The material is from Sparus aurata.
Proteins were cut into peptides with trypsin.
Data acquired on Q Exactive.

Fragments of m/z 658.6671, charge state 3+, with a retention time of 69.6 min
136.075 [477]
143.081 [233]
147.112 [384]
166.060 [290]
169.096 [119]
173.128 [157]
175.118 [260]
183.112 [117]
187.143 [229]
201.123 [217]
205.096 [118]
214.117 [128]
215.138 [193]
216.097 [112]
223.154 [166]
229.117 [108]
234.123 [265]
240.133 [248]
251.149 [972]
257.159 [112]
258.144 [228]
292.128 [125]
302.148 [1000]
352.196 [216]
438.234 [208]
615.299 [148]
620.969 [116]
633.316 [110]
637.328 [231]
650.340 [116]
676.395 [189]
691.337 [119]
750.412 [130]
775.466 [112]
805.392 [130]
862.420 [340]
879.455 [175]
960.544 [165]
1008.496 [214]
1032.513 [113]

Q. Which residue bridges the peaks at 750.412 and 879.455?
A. They sit 129.043 apart, and that matches glutamate (E) (residue mass 129.043).

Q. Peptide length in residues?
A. 16 residues in total.

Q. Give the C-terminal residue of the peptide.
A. Lysine (K).

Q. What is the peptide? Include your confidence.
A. LHTLEDEKEELAQYQK
Chance of being right: 99%

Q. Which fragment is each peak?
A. 136.075 immonium Y, 147.112 y1, 187.143 TL-CO internal, 215.138 TL internal, 223.154 a2, 251.149 b2, 257.159 y2-H2O, 258.144 y2-NH3, 292.128 QY internal, 352.196 b3, 438.234 y3, 620.969 y15+++, 633.316 y10++, 637.328 y5, 691.337 b6-H2O, 750.412 y6, 862.420 y14++, 879.455 y7, 1008.496 y8